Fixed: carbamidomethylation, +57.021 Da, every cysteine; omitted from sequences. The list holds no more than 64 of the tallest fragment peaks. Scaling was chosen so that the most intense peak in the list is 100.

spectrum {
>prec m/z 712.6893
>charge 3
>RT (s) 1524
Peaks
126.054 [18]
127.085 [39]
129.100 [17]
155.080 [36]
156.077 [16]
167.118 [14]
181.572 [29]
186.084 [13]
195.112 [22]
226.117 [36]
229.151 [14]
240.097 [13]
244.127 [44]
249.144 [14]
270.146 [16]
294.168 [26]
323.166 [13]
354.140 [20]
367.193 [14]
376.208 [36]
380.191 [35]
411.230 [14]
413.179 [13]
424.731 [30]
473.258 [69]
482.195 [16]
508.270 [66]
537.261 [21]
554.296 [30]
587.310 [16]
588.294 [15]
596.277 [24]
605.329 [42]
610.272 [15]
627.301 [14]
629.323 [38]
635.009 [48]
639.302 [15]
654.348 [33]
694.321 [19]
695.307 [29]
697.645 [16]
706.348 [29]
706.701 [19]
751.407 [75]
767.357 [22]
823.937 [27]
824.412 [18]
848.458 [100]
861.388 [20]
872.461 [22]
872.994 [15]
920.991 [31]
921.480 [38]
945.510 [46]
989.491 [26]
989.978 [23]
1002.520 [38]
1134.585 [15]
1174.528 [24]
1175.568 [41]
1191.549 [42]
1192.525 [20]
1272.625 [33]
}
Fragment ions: 127.085 [a2], 155.080 [b2], 226.117 [y2-H2O], 244.127 [y2], 376.208 [y7(2+)], 380.191 [b4], 411.230 [y4-H2O], 424.731 [y8(2+)], 473.258 [y9(2+)], 596.277 [internal-PQQGGQ], 654.348 [y6], 751.407 [y7], 848.458 [y8], 861.388 [b9-NH3], 945.510 [y9], 1002.520 [y10], 1174.528 [b12-NH3], 1191.549 [b12]
Assignment: GPPQQGGQQQQGPPPPQGKPQ
Probability correct: 90%
Chemical formula: C91H142N30O30
Monoisotopic mass: 2135.0508 Da
Mass error: -2.2 ppm
Matched intensity: 41%
From protein: Salivary acidic proline-rich phosphoprotein 1/2 (PRH1, P02810)
Position in protein: 72-92
Observed mass: 2135.046 Da
Residues the ladder does not order: G1-P2, P3-Q4, Q5-Q11, P16-K19, P20-Q21

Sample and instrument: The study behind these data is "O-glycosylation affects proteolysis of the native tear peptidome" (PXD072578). The sample was sourced from Homo sapiens. Conditions of this sample: material: tear fluid; extract: endogenous peptides (10 kDa filtrate). Measurement was carried out with no protease digestion. These are HCD spectra acquired on Orbitrap Eclipse.